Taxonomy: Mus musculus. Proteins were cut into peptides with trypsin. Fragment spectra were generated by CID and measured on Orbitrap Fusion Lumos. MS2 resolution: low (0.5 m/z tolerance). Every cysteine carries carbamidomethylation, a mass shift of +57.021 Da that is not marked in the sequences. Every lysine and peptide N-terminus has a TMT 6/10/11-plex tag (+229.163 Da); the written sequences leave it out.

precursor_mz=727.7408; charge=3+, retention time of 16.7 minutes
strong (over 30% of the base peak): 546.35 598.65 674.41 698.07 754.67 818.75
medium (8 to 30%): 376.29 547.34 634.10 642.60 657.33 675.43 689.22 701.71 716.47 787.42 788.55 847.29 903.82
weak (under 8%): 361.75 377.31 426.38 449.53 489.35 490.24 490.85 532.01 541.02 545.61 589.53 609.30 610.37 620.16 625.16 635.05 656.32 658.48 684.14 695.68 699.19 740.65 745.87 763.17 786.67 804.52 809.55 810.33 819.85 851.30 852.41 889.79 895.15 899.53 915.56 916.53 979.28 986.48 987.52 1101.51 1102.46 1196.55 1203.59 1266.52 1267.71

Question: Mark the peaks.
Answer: 376.29 = y1 +K; 489.35 = y2 +L; 546.35 = y3 +G; 674.41 = y4 +Q; 915.56 = y6 +QI; 609.30 = b4; 851.30 = b6 +LE; 426.38 = b6 2+; 490.24 = b7 2+ +Q; 598.65 = b9 2+ +TD; 1266.52 = b10 +A; 634.10 = b10 2+; 698.07 = b11 2+ +Q; 754.67 = b12 2+ +I; 818.75 = b13 2+ +Q; 847.29 = b14 2+ +G; 903.82 = b15 2+ +L; 689.22 = b11-H2O 2+ or b11-NH3 2+; 787.42 = y5 or y12 2+; 377.31 = y1 isotope; 547.34 = y3 isotope; 610.37 = b4 isotope; 675.43 = y4 isotope; 852.41 = b6 isotope; 916.53 = y6 isotope; 1267.71 = b10 isotope

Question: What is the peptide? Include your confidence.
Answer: {"ANGHLEQTDAQIQGLK": "secure"}